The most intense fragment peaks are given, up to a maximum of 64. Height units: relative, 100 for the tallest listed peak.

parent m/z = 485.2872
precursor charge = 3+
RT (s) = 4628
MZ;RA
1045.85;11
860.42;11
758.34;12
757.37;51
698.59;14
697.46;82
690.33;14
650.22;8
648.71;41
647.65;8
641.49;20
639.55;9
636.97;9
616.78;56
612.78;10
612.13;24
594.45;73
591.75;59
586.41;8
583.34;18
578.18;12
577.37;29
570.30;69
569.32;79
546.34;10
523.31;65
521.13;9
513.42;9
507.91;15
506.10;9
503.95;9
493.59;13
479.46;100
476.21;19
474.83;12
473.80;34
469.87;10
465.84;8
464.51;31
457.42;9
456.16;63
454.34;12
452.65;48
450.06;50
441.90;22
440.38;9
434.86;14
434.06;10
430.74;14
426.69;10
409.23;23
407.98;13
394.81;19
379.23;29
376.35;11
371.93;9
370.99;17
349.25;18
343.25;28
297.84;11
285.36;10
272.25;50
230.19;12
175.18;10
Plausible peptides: {"(tmt)-LLLQYANHPR": "99%"}
Modified residues: a TMT 6/10/11-plex tag on the N-terminus | Chemical formula: C64[13C]4H109N18[15N]O16 | Monoisotopic mass: 1452.8404 Da | Mass error: -0.4 ppm | Bonds covered: 8 of 9 | Protein match: cAMP-dependent protein kinase type 1 (PAPYR_2905, A0ABQ8UQW3) | Position in protein: 158-167 | Protein's organism: Paratrimastix pyriformis | Order not fixed by the main ion series: none
Labelled peaks: 175.18 = y1 | 272.25 = y2 | 297.84 = y5²⁺ | 343.25 = b1 | 379.23 = y6²⁺ | 409.23 = y3 | 430.74 = b5²⁺ | 457.42 = b6-H2O²⁺ | 479.46 = p-H2O³⁺ | 523.31 = y4 | 569.32 = b3 | 591.75 = b8²⁺ | 594.45 = y5 | 697.46 = b4 | 698.59 = b4+i | 757.37 = y6 | 758.34 = y6+i

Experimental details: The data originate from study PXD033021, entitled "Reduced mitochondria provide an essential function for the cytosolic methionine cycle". Species: Paratrimastix pyriformis. The sample: material: cells; tmt channels: differential centrifugation subcellular fractions (LOPIT). The protease used was trypsin. Peptides were fragmented with CID and the spectra were recorded on Orbitrap Fusion. Fragment masses are of low resolution, good to about 0.5 m/z.